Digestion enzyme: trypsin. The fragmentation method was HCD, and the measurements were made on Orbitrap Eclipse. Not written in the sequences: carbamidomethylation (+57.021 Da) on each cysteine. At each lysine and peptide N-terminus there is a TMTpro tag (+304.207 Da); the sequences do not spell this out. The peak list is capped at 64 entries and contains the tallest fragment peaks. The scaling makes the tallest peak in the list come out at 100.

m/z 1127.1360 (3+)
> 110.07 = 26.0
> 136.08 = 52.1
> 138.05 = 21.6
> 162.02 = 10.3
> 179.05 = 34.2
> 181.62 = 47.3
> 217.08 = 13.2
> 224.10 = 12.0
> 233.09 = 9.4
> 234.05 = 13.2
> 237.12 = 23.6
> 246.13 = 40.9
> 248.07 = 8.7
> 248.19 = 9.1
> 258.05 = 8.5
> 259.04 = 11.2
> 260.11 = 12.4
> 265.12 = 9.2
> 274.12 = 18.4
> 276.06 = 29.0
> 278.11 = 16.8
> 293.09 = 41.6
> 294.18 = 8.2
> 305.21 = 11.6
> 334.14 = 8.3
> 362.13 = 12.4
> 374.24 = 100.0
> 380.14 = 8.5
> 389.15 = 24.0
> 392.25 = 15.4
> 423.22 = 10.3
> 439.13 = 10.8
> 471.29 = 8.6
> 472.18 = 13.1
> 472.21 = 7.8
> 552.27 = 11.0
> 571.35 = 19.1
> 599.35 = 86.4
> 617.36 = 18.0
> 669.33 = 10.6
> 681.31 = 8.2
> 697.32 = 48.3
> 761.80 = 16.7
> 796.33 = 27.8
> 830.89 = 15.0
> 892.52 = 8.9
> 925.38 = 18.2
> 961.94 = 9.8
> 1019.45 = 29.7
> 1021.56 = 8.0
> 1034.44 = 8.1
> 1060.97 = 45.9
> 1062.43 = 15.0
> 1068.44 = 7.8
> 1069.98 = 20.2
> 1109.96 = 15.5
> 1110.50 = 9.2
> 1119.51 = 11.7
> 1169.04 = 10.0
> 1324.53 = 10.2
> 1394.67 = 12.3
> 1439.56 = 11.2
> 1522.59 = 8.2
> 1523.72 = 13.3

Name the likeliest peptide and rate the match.
- S[+79.9663]PQPPVEEEDEHFDDTVVCLDTYNC [confident]

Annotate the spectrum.
179.05 [y1], 293.09 [y2], 472.21 [b1], 697.32 [b3], 1068.44 [b15++], 276.06 [y2-NH3], 439.13 [y3-NH3], 471.29 [b2-H3PO4], 599.35 [b3-H3PO4], 892.52 [b6-H3PO4], 1021.56 [b7-H3PO4], 1394.67 [b10-H3PO4], 1523.72 [b11-H3PO4], 830.89 [b12-H3PO4++], 961.94 [b14-H3PO4++], 1019.45 [b15-H3PO4++], 1069.98 [b16-H3PO4++], 1109.96 [b16-H2O++], 1119.51 [b17-H3PO4++], 1169.04 [b18-H3PO4++], 669.33 [a3], 217.08 [int(DT)], 237.12 [int(TY-CO)], 246.13 [int(CL-CO)], 260.11 [int(VC)], 265.12 [int(TY)], 274.12 [int(CL)], 278.11 [int(YN)], 294.18 [int(PPV)], 362.13 [int(DTY-H2O)], 380.14 [int(DTY)], 389.15 [int(CLD)], 423.22 [int(PPVE)], 552.27 [int(PPVEE)], 681.31 [int(PPVEEE)], 110.07 [imm(H)], 136.08 [imm(Y)], 305.21 [tag ion]

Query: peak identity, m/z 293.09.
The peak at m/z 293.09 is y2: the last 2 residues (NC), charge 1+.

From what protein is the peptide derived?
Heterogeneous nuclear ribonucleoprotein U (HNRNPU, Q00839), residues 271 to 295.

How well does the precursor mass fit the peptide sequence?
We calculate m/z 1127.1375, so the error is -1.3 ppm.